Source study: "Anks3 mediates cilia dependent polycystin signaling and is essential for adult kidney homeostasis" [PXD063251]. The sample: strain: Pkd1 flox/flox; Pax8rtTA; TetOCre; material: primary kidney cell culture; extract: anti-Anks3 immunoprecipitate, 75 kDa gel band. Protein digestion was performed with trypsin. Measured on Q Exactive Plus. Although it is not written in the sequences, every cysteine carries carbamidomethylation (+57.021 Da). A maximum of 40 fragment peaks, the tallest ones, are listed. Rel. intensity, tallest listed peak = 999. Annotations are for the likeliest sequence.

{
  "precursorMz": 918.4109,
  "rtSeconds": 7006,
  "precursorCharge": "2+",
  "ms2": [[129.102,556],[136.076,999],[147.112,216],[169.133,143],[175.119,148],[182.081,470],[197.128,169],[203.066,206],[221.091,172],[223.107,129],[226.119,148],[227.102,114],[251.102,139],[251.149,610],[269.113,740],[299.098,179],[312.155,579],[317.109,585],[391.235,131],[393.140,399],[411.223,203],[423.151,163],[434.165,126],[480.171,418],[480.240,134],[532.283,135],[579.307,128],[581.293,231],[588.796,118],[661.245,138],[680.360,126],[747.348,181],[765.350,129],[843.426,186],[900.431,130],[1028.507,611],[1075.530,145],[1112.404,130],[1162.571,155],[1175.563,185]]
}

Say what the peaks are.
| m/z | ion |
|---|---|
| 182.081 | y1 +Y |
| 269.113 | y2 +S |
| 661.245 | y6 |
| 197.128 | b2 +VP |
| 411.223 | b4 +VD |
| 579.307 | b6 +PA |
| 680.360 | b7 +T |
| 843.426 | b8 +Y |
| 1028.507 | b10 +GQ |
| 1175.563 | b11 +F |
| 251.102 | y2-H2O |
| 423.151 | y4-H2O |
| 480.171 | y5-H2O |
| 169.133 | a2 |
| 203.066 | internal DS |
| 221.091 | internal YG |
| 312.155 | internal PVD |
| 317.109 | internal GGDS |
| 393.140 | internal YGGD |
| 581.293 | internal PVDPAT |
| 136.076 | Imm-Y |

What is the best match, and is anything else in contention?
VPVDPATYGQFYGGDSY (secure)

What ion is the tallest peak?
m/z 136.076 is labelled Imm-Y, which refers to the immonium ion of tyrosine.

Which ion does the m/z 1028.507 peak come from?
m/z 1028.507 is b10: the first 10 residues (VPVDPATYGQ), charge 1+.

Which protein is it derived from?
Gelsolin (Gsn, P13020), residues 456 to 472 (not unique: other genes encoding it, 1).

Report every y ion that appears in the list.
y1, y2 and y6.